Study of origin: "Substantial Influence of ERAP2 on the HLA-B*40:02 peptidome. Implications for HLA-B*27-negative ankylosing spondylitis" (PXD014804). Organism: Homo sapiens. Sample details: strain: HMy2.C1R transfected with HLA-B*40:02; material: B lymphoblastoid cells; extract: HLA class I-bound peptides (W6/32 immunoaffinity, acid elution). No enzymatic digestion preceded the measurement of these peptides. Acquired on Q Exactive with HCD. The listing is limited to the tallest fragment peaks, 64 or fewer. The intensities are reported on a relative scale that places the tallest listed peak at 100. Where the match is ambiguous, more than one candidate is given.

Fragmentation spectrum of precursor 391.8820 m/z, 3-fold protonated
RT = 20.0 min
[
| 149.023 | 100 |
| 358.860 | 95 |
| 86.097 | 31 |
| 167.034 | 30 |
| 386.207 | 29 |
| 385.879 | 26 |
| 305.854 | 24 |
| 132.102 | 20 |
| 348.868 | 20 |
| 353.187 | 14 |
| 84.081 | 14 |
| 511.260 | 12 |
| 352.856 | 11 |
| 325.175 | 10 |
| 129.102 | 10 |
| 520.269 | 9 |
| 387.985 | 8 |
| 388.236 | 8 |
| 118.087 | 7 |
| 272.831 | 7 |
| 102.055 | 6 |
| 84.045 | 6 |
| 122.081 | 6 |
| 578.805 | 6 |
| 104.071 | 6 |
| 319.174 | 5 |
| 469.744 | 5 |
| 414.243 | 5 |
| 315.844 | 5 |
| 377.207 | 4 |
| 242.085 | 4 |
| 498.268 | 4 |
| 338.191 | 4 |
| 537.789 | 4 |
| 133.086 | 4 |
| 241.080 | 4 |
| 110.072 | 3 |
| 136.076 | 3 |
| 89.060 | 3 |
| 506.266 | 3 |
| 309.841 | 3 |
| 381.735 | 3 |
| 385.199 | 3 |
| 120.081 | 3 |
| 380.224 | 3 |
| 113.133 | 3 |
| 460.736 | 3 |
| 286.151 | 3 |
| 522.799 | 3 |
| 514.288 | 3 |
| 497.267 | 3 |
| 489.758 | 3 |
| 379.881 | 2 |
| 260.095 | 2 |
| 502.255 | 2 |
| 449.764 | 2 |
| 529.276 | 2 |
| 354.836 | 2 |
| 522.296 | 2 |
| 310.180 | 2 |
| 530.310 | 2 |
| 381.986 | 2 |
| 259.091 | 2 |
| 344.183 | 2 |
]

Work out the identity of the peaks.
[(118.087, "y1 +V"), (380.224, "y6++"), (305.854, "y7+++ +R"), (522.799, "y8++ +E"), (348.868, "y8+++"), (259.091, "b2 +EE"), (286.151, "b4++ +RR"), (449.764, "y7-NH3++"), (514.288, "y8-NH3++"), (241.080, "b2-H2O"), (469.744, "b7-NH3++"), (520.269, "b8-NH3++"), (102.055, "a1"), (385.879, "p-H2O+++"), (386.207, "p-NH3+++"), (84.045, "imm E-H2O")]

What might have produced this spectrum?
{"EERRVRETV": "98%"}